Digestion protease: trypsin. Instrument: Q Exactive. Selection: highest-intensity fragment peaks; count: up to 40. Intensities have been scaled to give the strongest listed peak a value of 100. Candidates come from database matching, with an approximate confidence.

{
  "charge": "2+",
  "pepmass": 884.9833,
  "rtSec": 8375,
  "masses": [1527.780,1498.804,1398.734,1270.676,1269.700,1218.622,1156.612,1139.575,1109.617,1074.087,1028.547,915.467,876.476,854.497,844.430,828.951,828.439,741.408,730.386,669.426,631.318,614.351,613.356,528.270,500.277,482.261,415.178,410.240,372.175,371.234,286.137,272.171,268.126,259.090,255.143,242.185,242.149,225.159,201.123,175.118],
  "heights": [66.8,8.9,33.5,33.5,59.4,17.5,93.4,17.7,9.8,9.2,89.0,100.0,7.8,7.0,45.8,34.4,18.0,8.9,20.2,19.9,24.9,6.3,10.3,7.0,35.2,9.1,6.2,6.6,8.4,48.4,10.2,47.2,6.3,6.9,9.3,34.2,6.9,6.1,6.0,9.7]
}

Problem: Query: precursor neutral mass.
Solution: 1767.952 Da, found by subtracting 1.00728 from the m/z and multiplying the difference by 2.

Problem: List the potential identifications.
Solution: LKEELQLANVMEVPR (confidence 99%)

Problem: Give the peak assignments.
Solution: {"175.118": "y1", "225.159": "b2-NH3", "242.149": "internal-LQ", "242.185": "b2", "255.143": "y2-NH3", "259.090": "internal-EE", "272.171": "y2", "371.234": "b3", "372.175": "internal-EEL", "482.261": "b4-H2O", "500.277": "b4", "613.356": "b5", "631.318": "y5", "730.386": "y6", "741.408": "b6", "828.439": "y14^2", "844.430": "y7", "854.497": "b7", "876.476": "p-NH3^2", "915.467": "y8", "1028.547": "y9", "1139.575": "y10-NH3", "1156.612": "y10", "1269.700": "b11", "1398.734": "b12", "1527.780": "y13"}

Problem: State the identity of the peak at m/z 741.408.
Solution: m/z 741.408 corresponds to b6, i.e. the first 6 residues (LKEELQ), charge 1+.

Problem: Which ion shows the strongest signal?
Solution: m/z 915.467 is due to y8, that is, the last 8 residues (ANVMEVPR), charge 1+.

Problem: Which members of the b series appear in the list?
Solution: b2, b3, b4, b5, b6, b7, b11 and b12.

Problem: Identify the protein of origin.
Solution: Large ribosomal subunit protein uL5 (rplE, Q9HWE7), residues 16 to 30.